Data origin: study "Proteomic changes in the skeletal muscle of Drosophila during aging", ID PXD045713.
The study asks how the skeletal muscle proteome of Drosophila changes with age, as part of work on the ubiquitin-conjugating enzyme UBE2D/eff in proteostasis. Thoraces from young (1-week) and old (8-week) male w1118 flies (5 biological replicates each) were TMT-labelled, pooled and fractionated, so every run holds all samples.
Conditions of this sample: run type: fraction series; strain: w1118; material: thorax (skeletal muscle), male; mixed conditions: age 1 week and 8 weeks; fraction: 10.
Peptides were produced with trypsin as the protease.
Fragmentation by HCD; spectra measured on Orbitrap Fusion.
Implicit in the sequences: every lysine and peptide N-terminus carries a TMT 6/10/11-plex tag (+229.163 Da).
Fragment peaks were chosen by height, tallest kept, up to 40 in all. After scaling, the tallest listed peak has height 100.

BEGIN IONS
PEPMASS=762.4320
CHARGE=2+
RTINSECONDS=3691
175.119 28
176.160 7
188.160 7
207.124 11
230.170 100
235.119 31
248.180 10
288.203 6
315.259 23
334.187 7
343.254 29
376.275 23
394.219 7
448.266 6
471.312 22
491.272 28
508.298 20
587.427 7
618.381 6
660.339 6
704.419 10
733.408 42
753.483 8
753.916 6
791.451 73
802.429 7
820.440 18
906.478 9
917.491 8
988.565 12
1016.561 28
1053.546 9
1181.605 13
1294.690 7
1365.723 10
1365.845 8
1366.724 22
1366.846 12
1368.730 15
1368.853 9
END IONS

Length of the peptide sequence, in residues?
A total of 11 residues.

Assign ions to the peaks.
175.12 y1+, 508.30 y4+, 704.42 y6+, 791.45 y7+, 906.48 y8+, 1053.55 y9+, 1181.61 y10+, 343.25 b1+, 471.31 b2+, 618.38 b3+, 733.41 b4+, 820.44 b5+, 917.49 b6+, 1016.56 b7+, 394.22 y3-NH3+, 491.27 y4-NH3+, 802.43 b5-H2O+, 315.26 a1+, 988.57 a7+, 753.92 parent-NH3++, 207.12 int. PH-CO, 235.12 int. PH, 334.19 int. VPH, 230.17 whole tag

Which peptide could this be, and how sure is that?
#1 LQFDSPVPHVR (0.99)

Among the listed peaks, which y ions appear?
y1, y4, y6, y7, y8, y9 and y10.

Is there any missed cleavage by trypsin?
It has none.